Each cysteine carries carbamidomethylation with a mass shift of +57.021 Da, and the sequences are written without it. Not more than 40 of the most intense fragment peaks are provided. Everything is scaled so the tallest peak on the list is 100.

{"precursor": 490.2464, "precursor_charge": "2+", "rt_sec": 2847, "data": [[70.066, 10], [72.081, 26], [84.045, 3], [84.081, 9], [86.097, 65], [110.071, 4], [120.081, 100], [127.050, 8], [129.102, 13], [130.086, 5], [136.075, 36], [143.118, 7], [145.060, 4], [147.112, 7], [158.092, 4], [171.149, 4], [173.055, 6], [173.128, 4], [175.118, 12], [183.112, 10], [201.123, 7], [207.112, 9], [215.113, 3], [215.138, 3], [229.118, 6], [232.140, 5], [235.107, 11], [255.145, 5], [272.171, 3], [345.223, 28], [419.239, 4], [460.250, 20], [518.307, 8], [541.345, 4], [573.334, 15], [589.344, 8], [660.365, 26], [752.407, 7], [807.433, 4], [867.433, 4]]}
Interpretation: GDFSIDLGR - 99%
Mods: none
Monoisotopic mass: 978.4771 Da
Error: +1.2 ppm
Backbone bonds with an ion: 7 of 8
Neutral mass: 978.478 Da
Order taken from the database: G1-D2
Annotation:
86.10 imm. L/I
120.08 imm. F
145.06 a2
158.09 y1-17
173.06 b2
173.13 int. SI-28
175.12 y1
183.11 int. SI-18
201.12 int. SI
207.11 int. FS-28
215.11 y2-17
232.14 y2
235.11 int. FS
345.22 y3
460.25 y4
573.33 y5
660.37 y6
807.43 y7
Likely also present: LDYAVFPR, 2+, precursor 490.76. Ions: b2 229.12, y2 272.17, y3 419.24, y4 518.31, y5 589.34, y6 752.41, y7 867.43

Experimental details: The sample was obtained from Phaeodactylum tricornutum. Recorded for this sample: material: cells. Cleavage enzyme: trypsin. Data were collected on Q Exactive Plus.